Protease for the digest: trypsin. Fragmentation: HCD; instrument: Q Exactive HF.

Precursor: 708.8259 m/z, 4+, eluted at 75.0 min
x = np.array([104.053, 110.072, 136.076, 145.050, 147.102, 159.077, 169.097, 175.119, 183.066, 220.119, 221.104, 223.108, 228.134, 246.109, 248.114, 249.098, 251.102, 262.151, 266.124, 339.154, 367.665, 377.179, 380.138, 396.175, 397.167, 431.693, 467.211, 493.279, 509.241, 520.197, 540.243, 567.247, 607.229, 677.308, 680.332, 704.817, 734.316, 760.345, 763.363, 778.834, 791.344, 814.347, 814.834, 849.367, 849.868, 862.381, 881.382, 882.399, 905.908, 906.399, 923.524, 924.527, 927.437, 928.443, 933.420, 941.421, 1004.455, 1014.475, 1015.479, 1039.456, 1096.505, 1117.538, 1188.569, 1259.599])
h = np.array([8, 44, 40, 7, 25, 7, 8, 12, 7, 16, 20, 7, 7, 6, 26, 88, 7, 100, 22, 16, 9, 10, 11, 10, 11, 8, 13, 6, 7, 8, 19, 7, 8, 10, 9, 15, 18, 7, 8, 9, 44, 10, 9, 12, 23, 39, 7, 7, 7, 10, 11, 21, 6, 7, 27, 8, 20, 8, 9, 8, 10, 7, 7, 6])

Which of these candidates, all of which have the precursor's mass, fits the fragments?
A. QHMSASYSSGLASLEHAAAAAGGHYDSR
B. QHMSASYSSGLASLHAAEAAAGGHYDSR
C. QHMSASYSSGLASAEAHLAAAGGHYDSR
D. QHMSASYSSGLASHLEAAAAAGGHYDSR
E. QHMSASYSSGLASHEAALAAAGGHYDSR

Candidate E: QHMSASYSSGLASHEAALAAAGGHYDSR.

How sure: 99%
Fragment assignments: immonium M = 104.053 | immonium H = 110.072 | immonium Y = 136.076 | internal SA = 159.077 | y1 = 175.119 | internal SY-CO = 223.108 | internal SAS = 246.109 | b2-H2O = 248.114 | b2-NH3 = 249.098 | internal SY = 251.102 | y2 = 262.151 | b2 = 266.124 | y5^2+ = 339.154 | y6^2+ = 367.665 | y3 = 377.179 | b3-NH3 = 380.138 | y7^2+ = 396.175 | b3 = 397.167 | y8^2+ = 431.693 | y9^2+ = 467.211 | y15^3+ = 509.241 | y4 = 540.243 | y5 = 677.308 | y6 = 734.316 | y15^2+ = 763.363 | b15-NH3^2+ = 778.834 | y7 = 791.344 | b16-NH3^2+ = 814.347 | b17-H2O^2+ = 849.367 | b17-NH3^2+ = 849.868 | y8 = 862.381 | b18-H2O^2+ = 905.908 | b18-NH3^2+ = 906.399 | y19^2+ = 927.437 | y9 = 933.420 | b19-H2O^2+ = 941.421 | y10 = 1004.455 | y21^2+ = 1014.475 | y11 = 1117.538 | y12 = 1188.569 | y13 = 1259.599